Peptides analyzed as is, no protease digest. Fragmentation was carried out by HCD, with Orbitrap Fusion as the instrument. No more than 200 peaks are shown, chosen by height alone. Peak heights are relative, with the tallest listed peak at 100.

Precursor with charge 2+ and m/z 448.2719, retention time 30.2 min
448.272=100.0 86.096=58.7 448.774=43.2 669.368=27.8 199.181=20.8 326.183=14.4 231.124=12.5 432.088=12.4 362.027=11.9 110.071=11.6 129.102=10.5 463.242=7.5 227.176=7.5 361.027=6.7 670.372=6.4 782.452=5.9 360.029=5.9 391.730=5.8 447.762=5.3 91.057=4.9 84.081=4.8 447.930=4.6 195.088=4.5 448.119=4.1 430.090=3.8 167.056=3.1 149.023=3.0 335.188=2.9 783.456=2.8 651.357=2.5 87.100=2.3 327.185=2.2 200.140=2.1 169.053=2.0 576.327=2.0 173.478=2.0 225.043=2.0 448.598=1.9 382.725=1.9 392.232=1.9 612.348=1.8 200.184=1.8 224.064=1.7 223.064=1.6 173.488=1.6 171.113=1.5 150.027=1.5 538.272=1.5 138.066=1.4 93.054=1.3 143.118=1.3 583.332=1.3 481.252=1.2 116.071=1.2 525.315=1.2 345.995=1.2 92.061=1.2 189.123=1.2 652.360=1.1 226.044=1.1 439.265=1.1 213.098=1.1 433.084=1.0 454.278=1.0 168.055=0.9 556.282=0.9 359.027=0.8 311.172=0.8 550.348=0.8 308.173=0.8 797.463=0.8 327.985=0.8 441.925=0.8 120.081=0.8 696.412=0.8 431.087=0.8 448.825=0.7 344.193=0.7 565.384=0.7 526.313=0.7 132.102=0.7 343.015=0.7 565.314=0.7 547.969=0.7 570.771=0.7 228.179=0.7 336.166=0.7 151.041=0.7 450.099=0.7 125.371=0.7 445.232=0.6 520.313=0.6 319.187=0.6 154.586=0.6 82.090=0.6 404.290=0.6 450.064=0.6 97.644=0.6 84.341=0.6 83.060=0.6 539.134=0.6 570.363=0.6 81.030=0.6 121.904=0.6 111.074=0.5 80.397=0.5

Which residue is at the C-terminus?
Leucine or isoleucine, symbol L/I.

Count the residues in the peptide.
Number of residues: 9.

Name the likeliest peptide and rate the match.
ILGSAKHGL
Estimated probability: 99%

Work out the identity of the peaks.
y1 = 132.102, y2 = 189.123, y3 = 326.183, y4 = 454.278, y5 = 525.315, y6 = 612.348, y7 = 669.368, y7²⁺ = 335.188, y8 = 782.452, y8²⁺ = 391.730, b2 = 227.176, b6 = 570.363, b8²⁺ = 382.725, y2-H2O = 171.113, y3-H2O = 308.173, y7-H2O = 651.357, a2 = 199.181, precursor-H2O²⁺ = 439.265, precursor²⁺ = 448.272, int. HG = 195.088, int. AK = 200.140, int. GSAK = 344.193, imm(K-NH3) = 84.081, imm(L/I) = 86.096, imm(H) = 110.071, imm(L/I) 13C = 87.100, imm(H) 13C = 111.074, a2 13C = 200.184, b2 13C = 228.179, y3 13C = 327.185, y8²⁺ 13C = 392.232, precursor²⁺ 13C = 448.774, y5 13C = 526.313, y7-H2O 13C = 652.360, y7 13C = 670.372, y8 13C = 783.456

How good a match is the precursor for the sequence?
Error +0.6 ppm vs. calculated m/z 448.2716.

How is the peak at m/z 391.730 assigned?
m/z 391.730, ion y8²⁺, the last 8 residues (LGSAKHGL), charge 2+.

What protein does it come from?
Fatty acid synthase (FASN, P49327), residues 1038 to 1046.